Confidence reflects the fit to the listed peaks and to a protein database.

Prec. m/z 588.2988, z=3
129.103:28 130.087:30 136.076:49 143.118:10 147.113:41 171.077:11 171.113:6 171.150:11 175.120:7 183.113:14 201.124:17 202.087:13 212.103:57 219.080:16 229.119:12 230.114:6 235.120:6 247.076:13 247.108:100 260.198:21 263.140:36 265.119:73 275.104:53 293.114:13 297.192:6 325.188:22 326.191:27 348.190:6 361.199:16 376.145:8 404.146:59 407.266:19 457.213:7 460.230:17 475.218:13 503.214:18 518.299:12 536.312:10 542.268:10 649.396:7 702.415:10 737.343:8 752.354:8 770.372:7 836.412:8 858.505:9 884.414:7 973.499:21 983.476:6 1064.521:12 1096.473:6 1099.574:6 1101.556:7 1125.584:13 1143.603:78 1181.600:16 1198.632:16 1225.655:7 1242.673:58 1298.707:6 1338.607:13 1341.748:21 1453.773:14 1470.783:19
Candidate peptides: unknown
Precursor neutral mass: 1761.875 Da

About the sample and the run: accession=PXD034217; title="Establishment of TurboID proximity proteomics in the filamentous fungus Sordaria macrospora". Material from Sordaria macrospora was analysed. Sample conditions: material: mycelium; medium: Sordaria Westergaard's medium with 50 nM biotin and 40 mg/L arginine; time: 4 days growth; treatment: biotin boost 10 µM, 30 min; extract: biotin affinity purification (Strep-Tactin). The protease here was trypsin. MS used: Q Exactive HF. Charge deconvolution was applied to those fragments whose charge was readable.